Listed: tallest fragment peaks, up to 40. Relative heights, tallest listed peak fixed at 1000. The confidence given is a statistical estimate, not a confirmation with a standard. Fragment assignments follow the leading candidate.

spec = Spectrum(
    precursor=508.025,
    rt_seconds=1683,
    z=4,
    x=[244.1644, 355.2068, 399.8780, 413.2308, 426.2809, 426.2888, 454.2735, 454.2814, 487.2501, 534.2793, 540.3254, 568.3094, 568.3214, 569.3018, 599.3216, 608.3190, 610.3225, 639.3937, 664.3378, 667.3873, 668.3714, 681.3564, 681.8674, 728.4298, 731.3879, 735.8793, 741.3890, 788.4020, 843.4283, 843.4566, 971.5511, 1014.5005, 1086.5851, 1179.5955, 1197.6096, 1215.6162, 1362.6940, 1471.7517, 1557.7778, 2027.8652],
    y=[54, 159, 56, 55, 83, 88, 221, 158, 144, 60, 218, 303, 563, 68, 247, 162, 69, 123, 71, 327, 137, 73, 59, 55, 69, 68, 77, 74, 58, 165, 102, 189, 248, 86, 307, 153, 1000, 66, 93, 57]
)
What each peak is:
244.1644: y2+
487.2501: y4+
728.4298: y6+
843.4566: y7+
971.5511: y8+
1086.5851: y9+
1215.6162: y10+
608.3190: y10++
1362.6940: y11+
731.3879: y12++
788.4020: y13++
355.2068: b3+
454.2735: b4+
568.3214: b5+
667.3873: b6+
413.2308: y7-H2O++
1197.6096: y10-H2O+
1557.7778: y13-H2O+
426.2809: a4+
540.3254: a5+
639.3937: a6+
Best candidate: RPTVNVFEN[+0.9840]KN[+0.9840]KIENPK [secure]
Modified residues: deamidation on N9 and deamidation on N11
Share of listed intensity explained: 69%
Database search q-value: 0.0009

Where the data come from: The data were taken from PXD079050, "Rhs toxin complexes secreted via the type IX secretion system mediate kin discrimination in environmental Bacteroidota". Sample source (organism): Chryseobacterium nematophagum. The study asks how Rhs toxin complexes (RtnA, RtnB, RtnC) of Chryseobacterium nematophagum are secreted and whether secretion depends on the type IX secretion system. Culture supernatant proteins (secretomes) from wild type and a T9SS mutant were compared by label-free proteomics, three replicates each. Recorded for this sample: material: culture supernatant (secreted proteins); genotype: wild type; time: overnight culture; extract: TCA precipitation. Digestion was done with trypsin. Instrument for these spectra: timsTOF HT.